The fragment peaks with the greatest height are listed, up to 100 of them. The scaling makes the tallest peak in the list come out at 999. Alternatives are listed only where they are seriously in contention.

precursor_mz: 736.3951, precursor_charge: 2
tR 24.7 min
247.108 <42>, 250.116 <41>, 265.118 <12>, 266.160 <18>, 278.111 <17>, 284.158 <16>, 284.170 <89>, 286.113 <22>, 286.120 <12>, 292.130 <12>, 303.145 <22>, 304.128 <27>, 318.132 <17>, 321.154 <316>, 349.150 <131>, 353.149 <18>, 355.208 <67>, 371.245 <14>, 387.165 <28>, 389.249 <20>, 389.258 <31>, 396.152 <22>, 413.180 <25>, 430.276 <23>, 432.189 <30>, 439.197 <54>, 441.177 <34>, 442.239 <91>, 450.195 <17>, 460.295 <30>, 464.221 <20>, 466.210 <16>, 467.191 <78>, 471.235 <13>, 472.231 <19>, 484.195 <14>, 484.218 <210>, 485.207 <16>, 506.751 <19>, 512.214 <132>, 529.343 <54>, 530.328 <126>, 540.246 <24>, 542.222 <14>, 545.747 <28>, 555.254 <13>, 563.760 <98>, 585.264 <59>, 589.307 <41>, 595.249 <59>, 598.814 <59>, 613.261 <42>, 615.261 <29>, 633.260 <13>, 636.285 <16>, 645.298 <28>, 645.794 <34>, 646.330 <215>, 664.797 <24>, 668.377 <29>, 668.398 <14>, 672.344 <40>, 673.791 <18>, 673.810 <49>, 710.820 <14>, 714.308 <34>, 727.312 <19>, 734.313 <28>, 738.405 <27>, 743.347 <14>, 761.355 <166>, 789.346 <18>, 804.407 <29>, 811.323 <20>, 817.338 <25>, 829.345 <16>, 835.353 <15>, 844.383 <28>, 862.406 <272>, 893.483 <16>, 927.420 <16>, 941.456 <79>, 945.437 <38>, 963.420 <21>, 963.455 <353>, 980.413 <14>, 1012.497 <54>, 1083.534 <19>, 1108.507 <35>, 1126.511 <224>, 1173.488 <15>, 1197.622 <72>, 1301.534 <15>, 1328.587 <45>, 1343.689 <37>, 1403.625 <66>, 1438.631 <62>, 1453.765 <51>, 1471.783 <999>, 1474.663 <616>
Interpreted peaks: 430.276 is y4; 529.343 is y5 +V; 804.407 is y7 +C[Carbamidomethyl]D; 941.456 is y8 +H; 471.235 is y8(2+); 1012.497 is y9 +A; 506.751 is y9(2+); 1083.534 is y10 +A; 598.814 is y11(2+) +L; 1343.689 is y12 +F; 672.344 is y12(2+); 389.258 is b3 +KFL; 460.295 is b4 +A; 668.398 is b6 +AH; 472.231 is b8(2+) +C[Carbamidomethyl]D; 371.245 is b3-H2O; 1471.783 is parent
Proposed peptide: KFLAAHC[Carbamidomethyl]DVGVVR
Chance of being right: 0.90
Theoretical neutral mass: 1470.7766 Da; Precursor error: -0.6 ppm; Intensity explained: 23%; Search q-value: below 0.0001

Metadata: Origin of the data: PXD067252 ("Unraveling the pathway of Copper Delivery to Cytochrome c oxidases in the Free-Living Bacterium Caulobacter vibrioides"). The sample was sourced from Caulobacter vibrioides NA1000. The sample: strain: NA1000; material: whole cells. Proteins were cut into peptides with trypsin. Note that the instrument was timsTOF Pro.